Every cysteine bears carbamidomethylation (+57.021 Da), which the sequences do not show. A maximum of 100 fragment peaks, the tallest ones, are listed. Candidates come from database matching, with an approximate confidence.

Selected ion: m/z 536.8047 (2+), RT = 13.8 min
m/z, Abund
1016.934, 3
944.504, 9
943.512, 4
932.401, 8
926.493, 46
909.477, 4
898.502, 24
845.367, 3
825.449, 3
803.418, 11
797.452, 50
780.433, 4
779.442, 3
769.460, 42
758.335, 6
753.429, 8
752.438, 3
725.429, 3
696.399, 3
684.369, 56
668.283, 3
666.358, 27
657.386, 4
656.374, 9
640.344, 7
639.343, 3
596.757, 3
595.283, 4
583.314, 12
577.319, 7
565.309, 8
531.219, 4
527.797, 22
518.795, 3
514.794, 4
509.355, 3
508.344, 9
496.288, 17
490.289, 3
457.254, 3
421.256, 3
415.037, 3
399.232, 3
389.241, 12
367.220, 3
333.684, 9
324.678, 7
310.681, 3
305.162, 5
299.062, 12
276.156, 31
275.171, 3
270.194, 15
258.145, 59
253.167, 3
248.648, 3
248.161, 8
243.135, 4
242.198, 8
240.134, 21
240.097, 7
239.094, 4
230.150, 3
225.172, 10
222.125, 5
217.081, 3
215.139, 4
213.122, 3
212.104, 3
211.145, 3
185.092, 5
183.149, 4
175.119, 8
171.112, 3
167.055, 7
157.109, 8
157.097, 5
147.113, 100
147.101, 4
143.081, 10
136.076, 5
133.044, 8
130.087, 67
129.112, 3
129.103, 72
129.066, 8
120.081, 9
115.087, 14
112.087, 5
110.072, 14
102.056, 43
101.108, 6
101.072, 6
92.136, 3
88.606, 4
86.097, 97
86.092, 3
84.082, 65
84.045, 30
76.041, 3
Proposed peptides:
#1 RIPESTLEK (prob. 99%)
Modifications: none; Formula: C46H81N13O16; Bond coverage: 6 of 8; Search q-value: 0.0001
Fragment matches: 84.045 Imm-E-H2O; 84.082 Imm-K-NH3; 86.097 Imm-L/I; 101.108 Imm-K; 102.056 Imm-E; 112.087 Imm-R-NH3; 129.103 y1-H2O; 129.112 a1; 130.087 y1-NH3; 147.113 y1; 183.149 internal IP-CO; 211.145 internal IP; 215.139 internal TL; 217.081 internal ES; 240.134 b4-NH3++; 242.198 a2; 243.135 internal LE; 248.648 b4++; 253.167 b2-NH3; 258.145 y2-H2O; 270.194 b2; 276.156 y2; 333.684 b6-H2O++; 389.241 y3; 399.232 b7++; 490.289 y4; 496.288 b4; 527.797 p-H2O++; 565.309 b5-H2O; 577.319 y5; 583.314 b5; 656.374 a6; 666.358 b6-H2O; 684.369 b6; 769.460 a7; 779.442 b7-H2O; 780.433 b7-NH3; 797.452 b7; 803.418 y7; 898.502 a8; 909.477 b8-NH3; 926.493 b8

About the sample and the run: Peptides were generated by digestion with trypsin. Precursor fragmentation: HCD.